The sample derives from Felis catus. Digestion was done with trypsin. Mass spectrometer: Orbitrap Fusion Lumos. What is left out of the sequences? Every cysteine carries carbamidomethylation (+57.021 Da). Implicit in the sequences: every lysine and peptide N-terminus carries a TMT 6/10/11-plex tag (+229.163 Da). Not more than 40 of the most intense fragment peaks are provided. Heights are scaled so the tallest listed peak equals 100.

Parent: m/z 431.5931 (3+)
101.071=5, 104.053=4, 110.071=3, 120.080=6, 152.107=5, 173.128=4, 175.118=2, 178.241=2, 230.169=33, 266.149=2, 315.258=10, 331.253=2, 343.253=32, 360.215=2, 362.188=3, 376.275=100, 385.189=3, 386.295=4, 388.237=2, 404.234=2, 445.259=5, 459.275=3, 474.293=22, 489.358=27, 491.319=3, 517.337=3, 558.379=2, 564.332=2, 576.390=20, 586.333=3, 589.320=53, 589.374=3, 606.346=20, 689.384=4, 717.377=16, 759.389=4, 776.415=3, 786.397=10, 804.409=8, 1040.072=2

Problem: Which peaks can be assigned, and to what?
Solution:
m/z 376.275: y1
m/z 489.358: y2
m/z 576.390: y3
m/z 343.253: b1
m/z 474.293: b2
m/z 589.320: b3
m/z 717.377: b4
m/z 804.409: b5
m/z 558.379: y3-18
m/z 786.397: b5-18
m/z 315.258: a1
m/z 689.384: a4
m/z 776.415: a5
m/z 101.071: imm(Q)
m/z 104.053: imm(M)
m/z 230.169: whole tag

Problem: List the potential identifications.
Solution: LMDQSLK
Match probability: 99%

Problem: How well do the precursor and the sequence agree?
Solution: By calculation the m/z is 431.5931, which means an error of -0.1 ppm.

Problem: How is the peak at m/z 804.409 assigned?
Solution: The peak at m/z 804.409 belongs to b5, i.e. the first 5 residues (LMDQS), charge 1+.

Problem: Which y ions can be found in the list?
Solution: y1, y2 and y3.